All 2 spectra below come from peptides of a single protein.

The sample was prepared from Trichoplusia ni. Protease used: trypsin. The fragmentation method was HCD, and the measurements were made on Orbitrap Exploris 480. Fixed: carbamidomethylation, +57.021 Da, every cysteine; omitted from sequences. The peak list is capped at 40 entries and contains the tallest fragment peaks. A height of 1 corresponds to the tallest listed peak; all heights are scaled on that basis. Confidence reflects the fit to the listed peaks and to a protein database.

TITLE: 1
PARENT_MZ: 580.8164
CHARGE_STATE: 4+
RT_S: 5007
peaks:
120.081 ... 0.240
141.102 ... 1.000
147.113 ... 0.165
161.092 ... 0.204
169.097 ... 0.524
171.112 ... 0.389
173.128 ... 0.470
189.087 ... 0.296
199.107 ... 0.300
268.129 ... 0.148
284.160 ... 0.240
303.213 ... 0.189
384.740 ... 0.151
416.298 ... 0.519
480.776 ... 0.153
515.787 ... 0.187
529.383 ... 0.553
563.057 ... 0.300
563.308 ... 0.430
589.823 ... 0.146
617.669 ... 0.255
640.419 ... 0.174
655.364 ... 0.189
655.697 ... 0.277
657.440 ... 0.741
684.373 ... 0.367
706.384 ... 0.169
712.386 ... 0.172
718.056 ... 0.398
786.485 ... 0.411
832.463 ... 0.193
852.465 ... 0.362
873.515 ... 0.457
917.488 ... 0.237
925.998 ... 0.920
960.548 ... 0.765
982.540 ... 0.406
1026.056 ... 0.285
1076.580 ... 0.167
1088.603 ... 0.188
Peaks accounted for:
y1	147.113
y2	303.213
y3	416.298
y4	529.383
y5	657.440
y6	786.485
y7	873.515
y8	960.548
y8^2	480.776
y9	1088.603
y14^2	852.465
y15^2	925.998
y15^3	617.669
y16^2	982.540
y16^3	655.364
y17^2	1026.056
y17^3	684.373
y18^2	1076.580
y18^3	718.056
y19^4	563.057
b2	169.097
y5-NH3	640.419
y6-H2O^2	384.740
y15-NH3^2	917.488
a2	141.102
TS-CO internal	161.092
PT-CO internal	171.112
TS internal	189.087
PT internal	199.107
F immonium	120.081
y19^4 13C	563.308
y16^3 13C	655.697
Proposed sequence: APTSLFTRINMQSSEQILRK [almost certain, 99%]

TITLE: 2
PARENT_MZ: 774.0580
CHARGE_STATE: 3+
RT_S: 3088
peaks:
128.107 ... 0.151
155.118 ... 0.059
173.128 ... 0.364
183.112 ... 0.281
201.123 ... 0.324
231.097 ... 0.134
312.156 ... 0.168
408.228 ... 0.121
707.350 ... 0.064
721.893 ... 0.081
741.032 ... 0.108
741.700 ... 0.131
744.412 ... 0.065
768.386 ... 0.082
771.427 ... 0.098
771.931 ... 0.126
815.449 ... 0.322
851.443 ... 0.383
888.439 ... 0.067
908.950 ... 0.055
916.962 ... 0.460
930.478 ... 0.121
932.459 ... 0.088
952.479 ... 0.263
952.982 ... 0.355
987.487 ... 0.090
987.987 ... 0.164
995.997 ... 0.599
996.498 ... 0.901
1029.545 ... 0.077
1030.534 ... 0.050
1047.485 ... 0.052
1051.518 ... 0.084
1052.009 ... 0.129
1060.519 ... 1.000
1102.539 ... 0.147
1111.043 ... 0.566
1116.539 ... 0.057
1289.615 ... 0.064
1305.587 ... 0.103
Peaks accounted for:
y6	744.412
y7	815.449
y7^2	408.228
y8	930.478
y9	1029.545
y13^2	721.893
y14^2	771.427
y15^2	851.443
y16^2	916.962
y17^2	952.479
y18^2	995.997
y19^2	1060.519
y19^3	707.350
y20^2	1111.043
y20^3	741.032
b2	201.123
y18-NH3^2	987.487
y19-H2O^2	1051.518
y19-NH3^2	1052.009
y20-NH3^2	1102.539
b2-H2O	183.112
b3-H2O	312.156
a2	173.128
TE internal	231.097
y14^2 13C	771.931
y17^2 13C	952.982
y18-NH3^2 13C	987.987
y18^2 13C	996.498
Proposed sequence: VTESAMCVTRGVVDAQNAQRK [almost certain, 99%]

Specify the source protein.
Lysosomal-trafficking regulator (LOC113497450, A0A7E5VWT8).